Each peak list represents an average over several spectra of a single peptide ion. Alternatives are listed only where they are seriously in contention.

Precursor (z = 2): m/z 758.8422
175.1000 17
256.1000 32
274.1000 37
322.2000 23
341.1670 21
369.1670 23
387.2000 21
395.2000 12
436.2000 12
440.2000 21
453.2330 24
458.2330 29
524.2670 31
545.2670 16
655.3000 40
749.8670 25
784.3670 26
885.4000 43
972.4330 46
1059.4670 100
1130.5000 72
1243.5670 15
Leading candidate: ADSLASSTEMAMFR
Conf.: 99%
Alternatives: none
Modifications: none
Molecular formula: C62H101N17O23S2
Theoretical neutral mass: 1515.6698 Da
Matched intensity: 93%
Cleavages seen: 10 of 13
Identified fragments:
* 1059.4670 = y9
* 1130.5000 = y10
* 972.4330 = y8
* 885.4000 = y7
* 655.3000 = y5
* 274.1000 = b3
* 256.1000 = b3-H2O
* 524.2670 = y4
* 458.2330 = b5
* 784.3670 = y6
* 749.8670 = precursor-H2O^2
* 453.2330 = y3
* 322.2000 = y2
* 369.1670 = b4-H2O
* 387.2000 = b4
* 440.2000 = b5-H2O
* 545.2670 = b6
* 1243.5670 = y11
* 436.2000 = y3-NH3

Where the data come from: Sample species: Rattus norvegicus. These are CID spectra.